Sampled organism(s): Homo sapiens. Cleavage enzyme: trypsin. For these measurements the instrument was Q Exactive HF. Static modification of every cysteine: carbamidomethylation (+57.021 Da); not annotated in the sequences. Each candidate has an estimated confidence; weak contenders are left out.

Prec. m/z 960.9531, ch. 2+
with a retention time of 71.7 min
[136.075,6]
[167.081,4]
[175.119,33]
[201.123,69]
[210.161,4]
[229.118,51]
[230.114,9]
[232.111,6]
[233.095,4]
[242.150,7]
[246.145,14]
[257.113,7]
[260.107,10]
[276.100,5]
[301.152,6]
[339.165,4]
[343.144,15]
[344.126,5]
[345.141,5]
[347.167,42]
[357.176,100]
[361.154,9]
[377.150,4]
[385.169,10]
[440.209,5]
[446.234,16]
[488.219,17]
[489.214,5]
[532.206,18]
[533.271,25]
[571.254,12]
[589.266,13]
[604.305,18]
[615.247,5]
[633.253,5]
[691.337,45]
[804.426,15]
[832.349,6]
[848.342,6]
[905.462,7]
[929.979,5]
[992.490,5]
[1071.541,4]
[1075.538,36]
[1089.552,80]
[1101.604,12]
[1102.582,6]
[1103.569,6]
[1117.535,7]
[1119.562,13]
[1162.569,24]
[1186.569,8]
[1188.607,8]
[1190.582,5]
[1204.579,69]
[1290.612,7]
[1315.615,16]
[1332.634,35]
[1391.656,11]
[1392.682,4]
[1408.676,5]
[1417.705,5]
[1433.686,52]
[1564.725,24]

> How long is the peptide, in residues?
It contains 18 residues.

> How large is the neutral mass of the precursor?
Taking the proton mass 1.00728 off the m/z and then multiplying by 2 gives 1919.892 Da.

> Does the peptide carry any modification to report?
Yes: formylation on S7.

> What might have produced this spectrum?
DIQMTQS(fo)PSTLSASVGDR
Match confidence: probable, 90%

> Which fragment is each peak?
{"y1+": 175.119, "a2+": 201.123, "b2+": 229.118, "int TQ": 230.114, "int QM-CO": 232.111, "int MT": 233.095, "int IQ": 242.150, "int QM": 260.107, "b3-H2O+": 339.165, "int QMT-H2O": 343.144, "int TQS(fo)": 345.141, "y3+": 347.167, "b3+": 357.176, "int QMT": 361.154, "y4+": 446.234, "b4+": 488.219, "int QMTQ": 489.214, "y5+": 533.271, "b5-H2O+": 571.254, "b5+": 589.266, "y6+": 604.305, "y7+": 691.337, "y8+": 804.426, "b7+": 832.349, "y9+": 905.462, "y11-H2O+": 1071.541, "y11+": 1089.552, "y12-H2O+": 1186.569, "y12+": 1204.579, "y13-NH3+": 1315.615, "y13+": 1332.634, "y14+": 1433.686, "y15+": 1564.725}

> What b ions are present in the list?
b2, b3, b4, b5 and b7.

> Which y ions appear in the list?
y1, y3, y4, y5, y6, y7, y8, y9, y11, y12, y13, y14 and y15.